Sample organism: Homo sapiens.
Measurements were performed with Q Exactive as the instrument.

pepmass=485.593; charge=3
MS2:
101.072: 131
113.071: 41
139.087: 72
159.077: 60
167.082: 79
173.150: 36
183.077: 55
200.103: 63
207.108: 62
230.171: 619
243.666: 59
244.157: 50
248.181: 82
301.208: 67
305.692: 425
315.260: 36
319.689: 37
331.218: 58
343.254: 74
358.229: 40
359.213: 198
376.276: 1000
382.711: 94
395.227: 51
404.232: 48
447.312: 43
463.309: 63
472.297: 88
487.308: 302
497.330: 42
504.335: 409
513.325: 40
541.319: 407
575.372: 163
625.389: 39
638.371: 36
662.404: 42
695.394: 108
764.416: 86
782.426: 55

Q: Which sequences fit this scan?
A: {"(tmt)-ELS(ph)PGSAQK(tmt)": "very strong"}

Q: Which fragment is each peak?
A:
376.276,y1+
230.171,intact tag
504.335,y2+
541.319,b3-H3PO4+
487.308,y2-NH3+
359.213,b1+
575.372,y3+
101.072,Imm-Q
695.394,b5-H3PO4+
472.297,b2+
200.103,internal-AQ
159.077,internal-SA
331.218,a1+
782.426,b6-H3PO4+
244.157,y2-NH3++
662.404,y4+
638.371,b4-H3PO4+